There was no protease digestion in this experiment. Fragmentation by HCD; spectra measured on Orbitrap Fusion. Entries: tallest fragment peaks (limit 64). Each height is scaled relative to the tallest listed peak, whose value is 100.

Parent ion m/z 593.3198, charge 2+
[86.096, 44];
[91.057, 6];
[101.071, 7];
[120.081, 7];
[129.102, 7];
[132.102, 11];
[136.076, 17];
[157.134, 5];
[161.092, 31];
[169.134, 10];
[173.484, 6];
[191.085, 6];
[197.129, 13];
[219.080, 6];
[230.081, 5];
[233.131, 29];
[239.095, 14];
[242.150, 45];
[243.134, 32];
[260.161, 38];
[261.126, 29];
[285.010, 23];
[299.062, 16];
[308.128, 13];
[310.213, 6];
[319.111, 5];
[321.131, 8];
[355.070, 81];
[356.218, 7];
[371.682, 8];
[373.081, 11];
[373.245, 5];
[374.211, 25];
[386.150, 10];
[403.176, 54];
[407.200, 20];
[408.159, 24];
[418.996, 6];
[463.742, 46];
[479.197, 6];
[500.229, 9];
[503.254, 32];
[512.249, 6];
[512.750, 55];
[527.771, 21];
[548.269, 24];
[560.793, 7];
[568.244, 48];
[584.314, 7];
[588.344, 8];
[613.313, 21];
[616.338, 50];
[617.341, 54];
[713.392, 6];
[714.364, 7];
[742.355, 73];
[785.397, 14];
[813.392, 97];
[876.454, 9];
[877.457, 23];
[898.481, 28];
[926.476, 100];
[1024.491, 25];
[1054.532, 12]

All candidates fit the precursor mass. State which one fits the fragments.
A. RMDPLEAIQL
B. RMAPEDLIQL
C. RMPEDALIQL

RMDPLEAIQL (A).

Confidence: 0.99
Annotated peaks: 86.096 immonium L/I, 101.071 immonium Q, 132.102 y1, 242.150 y2-H2O, 243.134 y2-NH3, 260.161 y2, 356.218 y3-NH3, 371.682 b6++, 373.245 y3, 386.150 b3-NH3, 403.176 b3, 407.200 b7++, 463.742 b8++, 500.229 b4, 527.771 b9++, 584.314 p-H2O++, 613.313 b5, 714.364 a6, 742.355 b6, 785.397 a7, 813.392 b7, 898.481 y8, 926.476 b8, 1054.532 b9